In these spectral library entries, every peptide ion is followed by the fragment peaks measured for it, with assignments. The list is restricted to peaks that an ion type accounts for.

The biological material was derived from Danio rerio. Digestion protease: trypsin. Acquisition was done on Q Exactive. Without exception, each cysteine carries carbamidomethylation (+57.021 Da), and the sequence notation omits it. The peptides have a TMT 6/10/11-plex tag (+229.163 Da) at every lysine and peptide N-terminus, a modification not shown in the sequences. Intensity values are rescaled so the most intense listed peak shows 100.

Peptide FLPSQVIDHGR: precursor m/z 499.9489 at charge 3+
101.072	7	immonium Q
110.072	46	immonium H
120.081	4	immonium F
158.093	5	y(1)-NH3
175.119	23	y(1)
195.087	6	internal-HG
230.170	53	intact tag
232.141	8	y(2)
253.094	12	internal-DH
349.244	18	a(1)
352.173	16	y(3)-NH3
369.199	78	y(3)
377.238	74	b(1)
462.331	14	a(2)
484.228	16	y(4)
490.323	100	b(2)
597.310	21	y(5)
646.413	5	a(4)
656.398	15	b(4)-H2O
674.411	13	b(4)
696.384	5	y(6)
802.465	17	b(5)
Confidence: firm, 99%